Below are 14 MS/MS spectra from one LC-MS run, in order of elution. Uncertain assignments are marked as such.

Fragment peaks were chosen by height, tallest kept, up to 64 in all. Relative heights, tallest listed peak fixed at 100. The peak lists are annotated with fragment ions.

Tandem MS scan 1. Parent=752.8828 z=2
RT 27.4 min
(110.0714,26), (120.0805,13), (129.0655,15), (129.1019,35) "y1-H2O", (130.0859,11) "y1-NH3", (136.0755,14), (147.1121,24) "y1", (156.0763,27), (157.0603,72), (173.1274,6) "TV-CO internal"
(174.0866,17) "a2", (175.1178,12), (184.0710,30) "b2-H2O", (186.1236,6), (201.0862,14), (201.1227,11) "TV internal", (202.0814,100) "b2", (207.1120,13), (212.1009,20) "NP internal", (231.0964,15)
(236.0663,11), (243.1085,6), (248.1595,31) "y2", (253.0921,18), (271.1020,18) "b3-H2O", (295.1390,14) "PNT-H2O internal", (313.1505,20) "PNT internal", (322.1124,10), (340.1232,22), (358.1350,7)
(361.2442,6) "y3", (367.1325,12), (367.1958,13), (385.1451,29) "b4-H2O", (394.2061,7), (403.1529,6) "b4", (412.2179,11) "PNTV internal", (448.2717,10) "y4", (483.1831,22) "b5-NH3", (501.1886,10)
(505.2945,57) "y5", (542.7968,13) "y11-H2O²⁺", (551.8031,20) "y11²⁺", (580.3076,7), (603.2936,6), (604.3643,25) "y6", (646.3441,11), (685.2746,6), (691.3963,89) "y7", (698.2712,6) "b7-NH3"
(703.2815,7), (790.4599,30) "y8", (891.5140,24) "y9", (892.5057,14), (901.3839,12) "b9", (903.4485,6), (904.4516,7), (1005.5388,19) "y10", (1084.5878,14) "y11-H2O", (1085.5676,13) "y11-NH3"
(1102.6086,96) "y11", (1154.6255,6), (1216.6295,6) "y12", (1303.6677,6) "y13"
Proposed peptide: [+57.0215]-GSSNPNTVSVGSITK
Probability correct: 0.70

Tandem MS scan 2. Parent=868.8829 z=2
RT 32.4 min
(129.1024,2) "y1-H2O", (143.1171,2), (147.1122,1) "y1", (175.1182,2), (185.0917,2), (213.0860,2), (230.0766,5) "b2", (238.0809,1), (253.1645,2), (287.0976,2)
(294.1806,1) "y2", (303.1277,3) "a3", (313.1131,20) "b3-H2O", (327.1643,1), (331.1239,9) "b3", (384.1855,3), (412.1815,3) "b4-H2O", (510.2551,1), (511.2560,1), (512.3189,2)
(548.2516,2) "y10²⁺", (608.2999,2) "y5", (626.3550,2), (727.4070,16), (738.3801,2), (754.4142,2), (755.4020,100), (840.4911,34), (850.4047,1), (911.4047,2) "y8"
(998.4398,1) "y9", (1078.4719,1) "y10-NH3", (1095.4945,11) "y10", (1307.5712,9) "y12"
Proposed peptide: [+57.0215]-DGTVPDPSSTDNAEFK
Probability correct: 0.55
Close rivals: D[+57.0215]GTVPDPSSTDNAEFK (prob. 0.15)
The peaks do not settle the modification site.

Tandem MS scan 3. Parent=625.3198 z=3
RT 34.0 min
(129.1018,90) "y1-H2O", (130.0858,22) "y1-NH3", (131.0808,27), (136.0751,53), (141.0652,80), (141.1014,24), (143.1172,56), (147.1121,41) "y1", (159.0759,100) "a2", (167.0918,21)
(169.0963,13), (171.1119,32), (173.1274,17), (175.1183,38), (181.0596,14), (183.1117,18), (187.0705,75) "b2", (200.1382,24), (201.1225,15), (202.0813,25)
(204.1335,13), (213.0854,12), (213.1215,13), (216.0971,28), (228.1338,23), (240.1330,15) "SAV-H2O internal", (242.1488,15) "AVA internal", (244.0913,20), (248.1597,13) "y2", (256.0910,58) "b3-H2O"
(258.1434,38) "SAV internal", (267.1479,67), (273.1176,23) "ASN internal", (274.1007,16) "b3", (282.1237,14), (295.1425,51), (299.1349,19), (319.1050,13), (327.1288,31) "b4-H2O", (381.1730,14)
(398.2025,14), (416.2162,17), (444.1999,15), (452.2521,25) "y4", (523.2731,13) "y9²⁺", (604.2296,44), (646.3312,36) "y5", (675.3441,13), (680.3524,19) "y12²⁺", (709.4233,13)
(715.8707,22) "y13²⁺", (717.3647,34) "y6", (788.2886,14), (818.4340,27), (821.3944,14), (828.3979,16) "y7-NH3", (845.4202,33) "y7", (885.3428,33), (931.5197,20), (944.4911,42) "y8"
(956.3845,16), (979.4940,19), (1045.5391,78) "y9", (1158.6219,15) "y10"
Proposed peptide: GESAVASNLTVQAH[+57.0215]GFTK
Probability correct: 0.75

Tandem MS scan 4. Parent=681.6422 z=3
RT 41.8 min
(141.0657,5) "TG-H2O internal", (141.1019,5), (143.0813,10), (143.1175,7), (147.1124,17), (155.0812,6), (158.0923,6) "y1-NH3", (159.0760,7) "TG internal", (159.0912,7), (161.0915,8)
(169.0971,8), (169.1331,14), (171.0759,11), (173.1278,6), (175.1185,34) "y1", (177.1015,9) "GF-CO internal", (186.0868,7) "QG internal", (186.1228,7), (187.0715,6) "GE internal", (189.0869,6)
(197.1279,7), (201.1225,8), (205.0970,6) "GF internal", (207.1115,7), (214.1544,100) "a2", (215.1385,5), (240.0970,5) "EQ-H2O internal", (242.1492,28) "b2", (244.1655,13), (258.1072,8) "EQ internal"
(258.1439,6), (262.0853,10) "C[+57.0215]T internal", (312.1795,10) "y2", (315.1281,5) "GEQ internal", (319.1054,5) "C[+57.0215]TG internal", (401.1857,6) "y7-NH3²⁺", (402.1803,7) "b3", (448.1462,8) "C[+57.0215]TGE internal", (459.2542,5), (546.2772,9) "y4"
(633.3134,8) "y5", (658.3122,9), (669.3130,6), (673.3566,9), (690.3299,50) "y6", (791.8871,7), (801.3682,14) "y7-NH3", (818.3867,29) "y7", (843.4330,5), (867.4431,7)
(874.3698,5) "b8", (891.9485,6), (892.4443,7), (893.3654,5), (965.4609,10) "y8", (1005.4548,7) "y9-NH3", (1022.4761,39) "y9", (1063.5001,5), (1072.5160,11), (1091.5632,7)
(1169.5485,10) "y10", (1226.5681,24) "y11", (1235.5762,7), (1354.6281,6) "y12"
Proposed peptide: [+57.0215]-ALC[+57.0215]TGEQGFGFQGSSFHR
Probability correct: 0.70

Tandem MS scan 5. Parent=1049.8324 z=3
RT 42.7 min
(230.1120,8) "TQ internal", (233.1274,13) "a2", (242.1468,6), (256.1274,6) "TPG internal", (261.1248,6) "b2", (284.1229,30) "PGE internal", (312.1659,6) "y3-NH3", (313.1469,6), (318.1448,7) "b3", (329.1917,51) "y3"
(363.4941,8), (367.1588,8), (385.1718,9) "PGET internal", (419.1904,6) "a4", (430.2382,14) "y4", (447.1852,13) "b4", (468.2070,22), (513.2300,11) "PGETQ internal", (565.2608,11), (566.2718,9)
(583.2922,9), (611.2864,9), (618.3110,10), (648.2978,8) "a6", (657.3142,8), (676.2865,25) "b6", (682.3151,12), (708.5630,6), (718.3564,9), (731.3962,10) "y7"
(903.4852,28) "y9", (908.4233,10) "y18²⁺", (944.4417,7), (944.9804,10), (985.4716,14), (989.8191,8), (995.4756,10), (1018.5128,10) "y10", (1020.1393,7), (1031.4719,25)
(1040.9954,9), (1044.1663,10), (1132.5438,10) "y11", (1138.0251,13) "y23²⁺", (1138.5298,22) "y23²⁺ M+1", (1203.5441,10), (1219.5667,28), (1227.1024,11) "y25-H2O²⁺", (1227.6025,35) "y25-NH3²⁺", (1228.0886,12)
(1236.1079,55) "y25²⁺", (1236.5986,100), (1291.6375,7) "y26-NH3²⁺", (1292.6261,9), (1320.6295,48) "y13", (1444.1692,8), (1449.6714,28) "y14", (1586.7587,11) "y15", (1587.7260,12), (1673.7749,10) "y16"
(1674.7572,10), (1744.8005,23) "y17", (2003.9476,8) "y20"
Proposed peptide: YPGETQPVGTLSTAASHETSNDATTSLTPGR selected as M+1
Probability correct: 0.95

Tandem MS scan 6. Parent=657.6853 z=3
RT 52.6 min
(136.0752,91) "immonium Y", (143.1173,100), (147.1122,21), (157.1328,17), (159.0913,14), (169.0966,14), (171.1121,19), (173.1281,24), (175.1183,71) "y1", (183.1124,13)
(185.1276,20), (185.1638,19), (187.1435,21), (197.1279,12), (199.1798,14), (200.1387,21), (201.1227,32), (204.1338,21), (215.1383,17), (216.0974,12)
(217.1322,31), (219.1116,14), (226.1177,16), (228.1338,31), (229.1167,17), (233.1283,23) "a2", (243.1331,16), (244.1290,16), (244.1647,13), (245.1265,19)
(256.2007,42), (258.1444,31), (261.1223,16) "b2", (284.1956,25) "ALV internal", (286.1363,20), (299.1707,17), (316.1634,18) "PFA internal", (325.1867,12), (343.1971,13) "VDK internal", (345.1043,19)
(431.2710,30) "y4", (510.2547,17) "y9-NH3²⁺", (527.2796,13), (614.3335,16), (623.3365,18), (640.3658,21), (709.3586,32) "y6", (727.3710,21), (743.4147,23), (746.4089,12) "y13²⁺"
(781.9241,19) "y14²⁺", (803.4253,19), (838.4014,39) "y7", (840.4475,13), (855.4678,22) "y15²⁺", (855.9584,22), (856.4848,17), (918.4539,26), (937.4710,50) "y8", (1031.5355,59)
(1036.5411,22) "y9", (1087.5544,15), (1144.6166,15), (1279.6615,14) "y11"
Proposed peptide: YPFALVDKVVEYDAGKR selected as M+1
Probability correct: 0.99

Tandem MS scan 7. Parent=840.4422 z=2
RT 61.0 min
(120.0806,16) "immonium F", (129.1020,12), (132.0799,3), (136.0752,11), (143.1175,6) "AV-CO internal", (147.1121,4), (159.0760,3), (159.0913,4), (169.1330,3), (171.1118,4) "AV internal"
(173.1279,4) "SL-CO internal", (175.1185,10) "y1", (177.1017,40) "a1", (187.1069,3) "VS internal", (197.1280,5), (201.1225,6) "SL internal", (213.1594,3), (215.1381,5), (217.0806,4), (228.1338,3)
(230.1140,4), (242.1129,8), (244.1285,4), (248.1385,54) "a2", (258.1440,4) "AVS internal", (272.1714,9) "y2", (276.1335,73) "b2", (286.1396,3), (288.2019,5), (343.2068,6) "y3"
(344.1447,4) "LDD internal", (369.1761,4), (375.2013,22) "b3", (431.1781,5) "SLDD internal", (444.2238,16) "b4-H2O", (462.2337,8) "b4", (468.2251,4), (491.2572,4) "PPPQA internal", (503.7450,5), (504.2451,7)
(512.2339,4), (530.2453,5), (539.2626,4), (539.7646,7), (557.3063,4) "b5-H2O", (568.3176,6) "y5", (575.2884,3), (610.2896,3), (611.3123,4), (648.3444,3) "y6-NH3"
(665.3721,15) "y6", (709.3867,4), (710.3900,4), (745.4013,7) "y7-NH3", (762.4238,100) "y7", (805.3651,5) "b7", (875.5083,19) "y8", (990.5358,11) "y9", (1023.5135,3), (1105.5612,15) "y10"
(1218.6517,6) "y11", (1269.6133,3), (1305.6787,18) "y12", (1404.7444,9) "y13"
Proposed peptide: [+57.0215]-FAVSLDDLPPPQAPR
Probability correct: 0.70

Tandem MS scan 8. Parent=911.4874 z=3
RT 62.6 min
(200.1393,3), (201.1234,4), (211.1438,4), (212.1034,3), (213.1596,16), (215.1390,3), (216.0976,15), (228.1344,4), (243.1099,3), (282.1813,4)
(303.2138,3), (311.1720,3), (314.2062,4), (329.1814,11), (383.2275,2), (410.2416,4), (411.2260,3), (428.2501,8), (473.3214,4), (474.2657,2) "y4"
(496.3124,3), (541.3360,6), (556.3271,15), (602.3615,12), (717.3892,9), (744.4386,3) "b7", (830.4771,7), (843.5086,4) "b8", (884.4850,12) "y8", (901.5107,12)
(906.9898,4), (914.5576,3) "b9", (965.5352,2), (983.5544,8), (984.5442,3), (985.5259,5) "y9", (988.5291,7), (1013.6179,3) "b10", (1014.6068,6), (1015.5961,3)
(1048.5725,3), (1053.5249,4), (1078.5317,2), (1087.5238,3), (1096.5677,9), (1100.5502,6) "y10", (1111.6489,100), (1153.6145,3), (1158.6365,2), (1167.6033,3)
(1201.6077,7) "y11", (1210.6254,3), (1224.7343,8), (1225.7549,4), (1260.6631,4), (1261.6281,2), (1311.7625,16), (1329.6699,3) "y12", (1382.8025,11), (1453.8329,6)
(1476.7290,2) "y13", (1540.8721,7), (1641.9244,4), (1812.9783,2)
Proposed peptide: KFGVNVVVAVNQFQTDTPAEIEAVR selected as M+1
Probability correct: 0.90

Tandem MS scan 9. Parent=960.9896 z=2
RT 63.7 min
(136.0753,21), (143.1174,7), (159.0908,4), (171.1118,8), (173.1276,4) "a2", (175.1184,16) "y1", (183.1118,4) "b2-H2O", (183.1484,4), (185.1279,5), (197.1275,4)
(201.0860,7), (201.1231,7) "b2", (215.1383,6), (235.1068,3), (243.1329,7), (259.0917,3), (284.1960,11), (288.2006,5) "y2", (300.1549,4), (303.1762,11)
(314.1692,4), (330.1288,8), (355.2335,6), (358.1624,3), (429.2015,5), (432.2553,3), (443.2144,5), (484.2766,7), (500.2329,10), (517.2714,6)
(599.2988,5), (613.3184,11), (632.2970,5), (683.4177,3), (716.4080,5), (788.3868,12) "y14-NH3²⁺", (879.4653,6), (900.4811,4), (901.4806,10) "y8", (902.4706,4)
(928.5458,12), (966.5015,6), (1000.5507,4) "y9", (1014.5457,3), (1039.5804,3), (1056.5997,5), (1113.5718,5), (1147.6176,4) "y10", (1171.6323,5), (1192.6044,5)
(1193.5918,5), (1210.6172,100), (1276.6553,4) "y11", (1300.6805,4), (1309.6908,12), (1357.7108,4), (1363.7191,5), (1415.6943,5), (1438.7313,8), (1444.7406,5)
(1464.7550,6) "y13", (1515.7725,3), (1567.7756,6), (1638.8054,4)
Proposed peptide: ISQQTSEFVQEAAN[+0.9840]VLR
Probability correct: 0.45
Close rivals: ISQQTSEFVQ[+0.9840]EAANVLR (prob. 0.45)
The peaks do not settle the modification site.
Another precursor seems to contribute: ELYASWDQPTETIVLR [z=2] - b2 243.13, y8 928.55, y10 1171.63, y11 1357.71, y12 1444.74

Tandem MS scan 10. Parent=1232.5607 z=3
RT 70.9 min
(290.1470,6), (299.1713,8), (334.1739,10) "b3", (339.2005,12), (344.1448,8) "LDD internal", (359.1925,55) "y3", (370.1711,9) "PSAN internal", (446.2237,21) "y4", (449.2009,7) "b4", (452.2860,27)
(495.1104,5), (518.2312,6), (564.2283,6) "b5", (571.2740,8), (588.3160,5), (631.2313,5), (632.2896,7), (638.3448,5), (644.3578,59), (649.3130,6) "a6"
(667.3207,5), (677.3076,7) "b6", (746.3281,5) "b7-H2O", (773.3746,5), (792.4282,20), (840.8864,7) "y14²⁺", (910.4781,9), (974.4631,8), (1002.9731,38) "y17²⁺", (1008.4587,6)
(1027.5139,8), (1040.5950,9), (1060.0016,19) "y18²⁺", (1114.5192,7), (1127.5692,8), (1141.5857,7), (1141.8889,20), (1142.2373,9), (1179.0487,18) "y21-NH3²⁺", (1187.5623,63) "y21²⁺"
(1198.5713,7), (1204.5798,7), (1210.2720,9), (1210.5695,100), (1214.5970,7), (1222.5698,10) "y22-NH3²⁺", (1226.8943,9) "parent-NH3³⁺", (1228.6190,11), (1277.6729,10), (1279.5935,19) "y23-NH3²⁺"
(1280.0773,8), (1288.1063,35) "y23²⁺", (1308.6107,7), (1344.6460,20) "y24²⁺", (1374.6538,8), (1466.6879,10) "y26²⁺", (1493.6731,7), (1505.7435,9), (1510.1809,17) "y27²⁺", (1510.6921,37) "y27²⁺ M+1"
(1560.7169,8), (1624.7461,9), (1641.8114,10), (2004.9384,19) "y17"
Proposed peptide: GYLDDLSDELNSPSANPNIEEESREFTNLSPDK
Probability correct: 0.90

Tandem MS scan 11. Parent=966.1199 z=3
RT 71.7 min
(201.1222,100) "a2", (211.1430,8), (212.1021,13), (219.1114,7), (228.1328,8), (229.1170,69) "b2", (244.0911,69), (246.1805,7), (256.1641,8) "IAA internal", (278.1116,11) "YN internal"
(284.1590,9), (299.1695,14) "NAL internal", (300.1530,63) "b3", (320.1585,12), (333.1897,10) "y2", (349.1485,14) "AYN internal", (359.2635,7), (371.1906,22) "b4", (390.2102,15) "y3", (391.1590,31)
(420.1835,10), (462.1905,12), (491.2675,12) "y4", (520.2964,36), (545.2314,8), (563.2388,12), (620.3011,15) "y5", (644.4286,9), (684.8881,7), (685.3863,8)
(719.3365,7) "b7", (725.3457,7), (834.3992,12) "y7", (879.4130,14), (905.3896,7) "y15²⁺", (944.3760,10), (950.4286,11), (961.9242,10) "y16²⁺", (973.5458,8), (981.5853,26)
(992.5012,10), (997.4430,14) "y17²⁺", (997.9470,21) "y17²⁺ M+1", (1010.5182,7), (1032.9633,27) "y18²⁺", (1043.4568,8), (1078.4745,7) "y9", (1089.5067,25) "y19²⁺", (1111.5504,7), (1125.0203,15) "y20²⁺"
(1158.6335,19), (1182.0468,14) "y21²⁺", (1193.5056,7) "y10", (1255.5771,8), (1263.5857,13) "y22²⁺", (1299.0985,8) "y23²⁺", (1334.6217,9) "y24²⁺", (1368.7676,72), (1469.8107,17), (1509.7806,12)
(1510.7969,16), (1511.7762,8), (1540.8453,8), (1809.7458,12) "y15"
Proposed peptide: DIAAYNALAALTDEEK[+14.0157]DEDVDETGWK
Probability correct: 0.35
Close rivals: DIAAYNALAALTD[+14.0157]EEKDEDVDETGWK (prob. 0.25); DIAAYNALAALTDEE[+14.0157]KDEDVDETGWK (prob. 0.15); DIAAYNALAALTDE[+14.0157]EKDEDVDETGWK (prob. 0.15)
The peaks do not settle the modification site.

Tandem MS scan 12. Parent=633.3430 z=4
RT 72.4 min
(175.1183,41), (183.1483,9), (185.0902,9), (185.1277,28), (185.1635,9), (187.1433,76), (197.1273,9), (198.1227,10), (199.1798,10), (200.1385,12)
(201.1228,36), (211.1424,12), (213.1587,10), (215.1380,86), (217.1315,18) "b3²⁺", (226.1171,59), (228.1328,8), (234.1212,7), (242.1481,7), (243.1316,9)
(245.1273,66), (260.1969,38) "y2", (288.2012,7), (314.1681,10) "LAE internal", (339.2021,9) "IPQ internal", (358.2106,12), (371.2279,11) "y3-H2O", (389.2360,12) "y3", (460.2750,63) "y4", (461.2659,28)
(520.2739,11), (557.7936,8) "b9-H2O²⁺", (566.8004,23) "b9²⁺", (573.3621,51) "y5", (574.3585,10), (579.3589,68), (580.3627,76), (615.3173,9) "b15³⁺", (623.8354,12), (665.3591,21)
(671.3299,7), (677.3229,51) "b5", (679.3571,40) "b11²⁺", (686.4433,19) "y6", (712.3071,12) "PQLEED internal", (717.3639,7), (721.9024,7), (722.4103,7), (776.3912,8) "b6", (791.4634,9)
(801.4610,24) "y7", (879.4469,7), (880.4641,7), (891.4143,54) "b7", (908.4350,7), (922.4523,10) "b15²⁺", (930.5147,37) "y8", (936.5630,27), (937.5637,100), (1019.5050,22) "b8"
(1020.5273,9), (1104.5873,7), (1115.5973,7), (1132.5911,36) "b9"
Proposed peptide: IRYEDVDKIPQLEEDILAEIK selected as M+1
Probability correct: 0.99

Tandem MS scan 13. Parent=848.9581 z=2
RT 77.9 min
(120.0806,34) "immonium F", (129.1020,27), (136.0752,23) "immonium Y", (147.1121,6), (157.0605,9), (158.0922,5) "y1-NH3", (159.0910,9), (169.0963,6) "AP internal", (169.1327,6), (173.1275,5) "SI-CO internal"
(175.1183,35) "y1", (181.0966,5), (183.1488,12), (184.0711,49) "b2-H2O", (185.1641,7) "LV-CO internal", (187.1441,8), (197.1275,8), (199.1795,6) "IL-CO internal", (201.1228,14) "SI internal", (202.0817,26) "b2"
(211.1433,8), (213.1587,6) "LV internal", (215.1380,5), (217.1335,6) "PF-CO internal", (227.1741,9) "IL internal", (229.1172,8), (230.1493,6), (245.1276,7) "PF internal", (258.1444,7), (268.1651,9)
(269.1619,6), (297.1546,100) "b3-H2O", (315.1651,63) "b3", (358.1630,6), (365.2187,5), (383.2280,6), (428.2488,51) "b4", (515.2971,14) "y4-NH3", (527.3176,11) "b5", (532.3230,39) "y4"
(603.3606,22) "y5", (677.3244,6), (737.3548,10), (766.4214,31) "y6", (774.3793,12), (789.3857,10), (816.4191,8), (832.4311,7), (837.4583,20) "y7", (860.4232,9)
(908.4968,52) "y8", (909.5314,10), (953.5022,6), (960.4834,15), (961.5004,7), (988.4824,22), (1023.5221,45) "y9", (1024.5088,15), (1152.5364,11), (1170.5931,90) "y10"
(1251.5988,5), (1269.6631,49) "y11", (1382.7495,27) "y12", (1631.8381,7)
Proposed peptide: [+57.0215]-GSILVFDAAYAPFIR
Probability correct: 0.75

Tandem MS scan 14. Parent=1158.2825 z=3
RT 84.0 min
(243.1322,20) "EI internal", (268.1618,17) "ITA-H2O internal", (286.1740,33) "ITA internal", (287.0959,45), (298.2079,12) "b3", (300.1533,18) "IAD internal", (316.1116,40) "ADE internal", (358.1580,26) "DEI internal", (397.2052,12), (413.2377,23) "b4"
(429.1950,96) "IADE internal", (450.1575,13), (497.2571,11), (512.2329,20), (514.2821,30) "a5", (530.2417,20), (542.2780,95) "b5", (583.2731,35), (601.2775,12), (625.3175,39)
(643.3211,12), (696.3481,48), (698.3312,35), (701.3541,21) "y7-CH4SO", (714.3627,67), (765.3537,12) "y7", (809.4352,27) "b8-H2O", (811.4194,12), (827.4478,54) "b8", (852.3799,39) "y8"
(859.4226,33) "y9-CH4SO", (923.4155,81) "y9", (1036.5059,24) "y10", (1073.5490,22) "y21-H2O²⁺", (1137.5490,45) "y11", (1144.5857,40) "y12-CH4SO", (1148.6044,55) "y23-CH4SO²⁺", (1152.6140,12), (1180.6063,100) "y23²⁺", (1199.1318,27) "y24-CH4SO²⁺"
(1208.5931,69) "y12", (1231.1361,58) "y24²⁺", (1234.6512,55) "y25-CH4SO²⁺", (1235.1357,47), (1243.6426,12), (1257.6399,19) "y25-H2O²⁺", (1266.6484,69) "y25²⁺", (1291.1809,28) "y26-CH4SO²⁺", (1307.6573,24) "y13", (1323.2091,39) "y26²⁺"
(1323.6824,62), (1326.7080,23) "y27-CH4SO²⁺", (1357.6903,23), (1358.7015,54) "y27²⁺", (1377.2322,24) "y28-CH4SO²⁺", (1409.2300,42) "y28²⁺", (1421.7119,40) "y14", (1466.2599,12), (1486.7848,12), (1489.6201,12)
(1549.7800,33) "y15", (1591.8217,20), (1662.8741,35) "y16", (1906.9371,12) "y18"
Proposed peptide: IIADEITAIATPVSGIEDLKNVATIASGSIEM[+15.9949]GR selected as M+1
Probability correct: 0.99

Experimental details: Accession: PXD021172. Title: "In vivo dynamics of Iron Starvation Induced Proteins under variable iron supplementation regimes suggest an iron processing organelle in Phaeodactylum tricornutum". Source species: Phaeodactylum tricornutum. Proteins were subjected to digestion with trypsin. Note that the instrument was Q Exactive Plus.